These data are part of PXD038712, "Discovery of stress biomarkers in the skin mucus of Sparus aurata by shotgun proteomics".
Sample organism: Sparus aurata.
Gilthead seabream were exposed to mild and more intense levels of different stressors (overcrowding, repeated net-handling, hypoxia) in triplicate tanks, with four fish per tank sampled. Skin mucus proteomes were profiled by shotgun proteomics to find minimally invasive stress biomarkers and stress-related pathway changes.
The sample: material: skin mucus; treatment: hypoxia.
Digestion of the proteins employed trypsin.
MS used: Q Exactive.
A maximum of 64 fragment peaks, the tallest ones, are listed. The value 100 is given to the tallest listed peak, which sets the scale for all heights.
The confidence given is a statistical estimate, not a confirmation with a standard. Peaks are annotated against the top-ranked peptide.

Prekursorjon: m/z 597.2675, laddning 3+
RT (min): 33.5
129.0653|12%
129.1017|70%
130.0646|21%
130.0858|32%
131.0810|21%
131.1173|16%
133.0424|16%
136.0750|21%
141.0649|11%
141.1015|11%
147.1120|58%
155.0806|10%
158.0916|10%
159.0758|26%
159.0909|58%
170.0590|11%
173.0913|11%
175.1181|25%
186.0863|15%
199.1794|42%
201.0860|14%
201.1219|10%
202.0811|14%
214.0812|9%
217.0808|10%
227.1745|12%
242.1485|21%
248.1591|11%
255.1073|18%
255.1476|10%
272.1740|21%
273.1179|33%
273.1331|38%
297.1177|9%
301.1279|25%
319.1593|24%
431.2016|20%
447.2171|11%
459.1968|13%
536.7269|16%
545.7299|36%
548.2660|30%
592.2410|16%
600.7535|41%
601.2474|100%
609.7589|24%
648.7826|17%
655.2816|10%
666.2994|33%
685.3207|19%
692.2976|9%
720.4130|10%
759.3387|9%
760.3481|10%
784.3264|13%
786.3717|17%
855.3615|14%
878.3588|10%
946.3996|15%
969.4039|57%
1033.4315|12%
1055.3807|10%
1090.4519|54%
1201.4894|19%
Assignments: {"147.1120": "y1 +K", "319.1593": "y3 +GD", "447.2171": "y4 +Q", "548.2660": "y5 +T", "685.3207": "y6 +H", "786.3717": "y7 +T", "946.3996": "y8 +C(+57.02)", "1033.4315": "y9 +S", "1090.4519": "y10 +G", "545.7299": "y10^2", "609.7589": "y11^2 +Q", "666.2994": "y12^2 +L", "759.3387": "y13^2 +W", "159.0758": "b2 +AS", "273.1179": "b3 +N", "459.1968": "b4 +W", "129.1017": "y1-18", "130.0858": "y1-17", "536.7269": "y10-18^2", "1201.4894": "y11-17", "600.7535": "y11-18^2", "601.2474": "y11-17^2", "141.0649": "b2-18", "255.1073": "b3-18", "131.0810": "a2", "431.2016": "a4", "158.0916": "int QG-28", "186.0863": "int QG", "202.0811": "int SN", "242.1485": "int LQ", "273.1331": "int NW-28", "301.1279": "int NW", "133.0424": "immonium C(cam)", "159.0909": "immonium W"}
Suggested sequence: ASNWLQGSC(+57.02)THTQGDK
Match confidence: 0.99
Calculated monoisotopic mass: 1788.7849 Da
Precursor error: -2.4 ppm
Share of listed intensity explained: 67%
Bonds covered: 13 of 15
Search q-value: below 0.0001
Precursor neutral mass: 1788.781 Da
Stretches of unproven order: A1-S2, G14-D15